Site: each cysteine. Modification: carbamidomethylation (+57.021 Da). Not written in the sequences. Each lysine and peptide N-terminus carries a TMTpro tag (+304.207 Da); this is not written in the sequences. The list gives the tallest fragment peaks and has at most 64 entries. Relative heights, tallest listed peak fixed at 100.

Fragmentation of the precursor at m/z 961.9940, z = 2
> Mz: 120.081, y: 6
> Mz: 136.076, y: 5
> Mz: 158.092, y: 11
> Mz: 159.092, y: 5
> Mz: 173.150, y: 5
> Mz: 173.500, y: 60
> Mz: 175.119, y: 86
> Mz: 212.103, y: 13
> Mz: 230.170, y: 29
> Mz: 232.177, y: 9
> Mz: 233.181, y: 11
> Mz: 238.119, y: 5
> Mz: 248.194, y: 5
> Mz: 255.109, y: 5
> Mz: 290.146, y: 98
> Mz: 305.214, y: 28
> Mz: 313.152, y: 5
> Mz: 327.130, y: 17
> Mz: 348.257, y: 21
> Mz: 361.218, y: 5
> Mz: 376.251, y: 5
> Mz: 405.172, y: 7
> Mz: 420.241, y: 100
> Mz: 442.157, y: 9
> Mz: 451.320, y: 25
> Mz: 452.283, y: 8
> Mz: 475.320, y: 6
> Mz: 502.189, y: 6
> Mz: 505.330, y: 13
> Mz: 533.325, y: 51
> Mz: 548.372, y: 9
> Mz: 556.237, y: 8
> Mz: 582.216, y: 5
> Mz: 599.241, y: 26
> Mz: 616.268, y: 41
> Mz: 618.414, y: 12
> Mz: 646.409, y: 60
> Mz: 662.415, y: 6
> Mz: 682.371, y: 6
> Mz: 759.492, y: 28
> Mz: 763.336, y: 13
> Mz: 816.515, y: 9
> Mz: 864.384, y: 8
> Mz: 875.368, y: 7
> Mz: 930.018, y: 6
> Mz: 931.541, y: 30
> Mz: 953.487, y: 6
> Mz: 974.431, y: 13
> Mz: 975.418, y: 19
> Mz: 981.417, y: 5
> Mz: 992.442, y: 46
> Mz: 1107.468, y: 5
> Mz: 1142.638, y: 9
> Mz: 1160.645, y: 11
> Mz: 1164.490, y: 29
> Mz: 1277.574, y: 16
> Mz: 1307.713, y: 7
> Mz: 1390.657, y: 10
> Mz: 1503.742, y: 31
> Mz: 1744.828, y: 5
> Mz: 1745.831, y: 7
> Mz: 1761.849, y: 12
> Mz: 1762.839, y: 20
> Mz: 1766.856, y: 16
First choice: DLLLGDQTFPNDDR - confident, 99%
Theoretical neutral mass: 1921.9706 Da
Explained intensity: 73%
Bond coverage: 12 of 13
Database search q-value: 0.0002
Measured neutral mass: 1921.973 Da
Peak identities: immonium F at 120.081, y1-NH3 at 158.092, y1 at 175.119, int. PN at 212.103, y2 at 290.146, cleaved tag at 305.214, int. PND at 327.130, y3 at 405.172, b1 at 420.241, int. PNDD at 442.157, y4-NH3 at 502.189, a2 at 505.330, b2 at 533.325, y5-NH3 at 599.241, y5 at 616.268, a3 at 618.414, b3 at 646.409, b4 at 759.492, y6 at 763.336, b5 at 816.515, y7 at 864.384, b6 at 931.541, prec-NH3 2+ at 953.487, y8-H2O at 974.431, y8-NH3 at 975.418, y8 at 992.442, y9 at 1107.468, b8-H2O at 1142.638, b8 at 1160.645, y10 at 1164.490, y11 at 1277.574, b9 at 1307.713, y12 at 1390.657, y13 at 1503.742

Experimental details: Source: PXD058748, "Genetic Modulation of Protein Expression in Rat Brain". This one is from Rattus norvegicus. Conditions of this sample: material: whole brain. Enzymatic digestion was performed using trypsin. Measured on Orbitrap Fusion (HCD).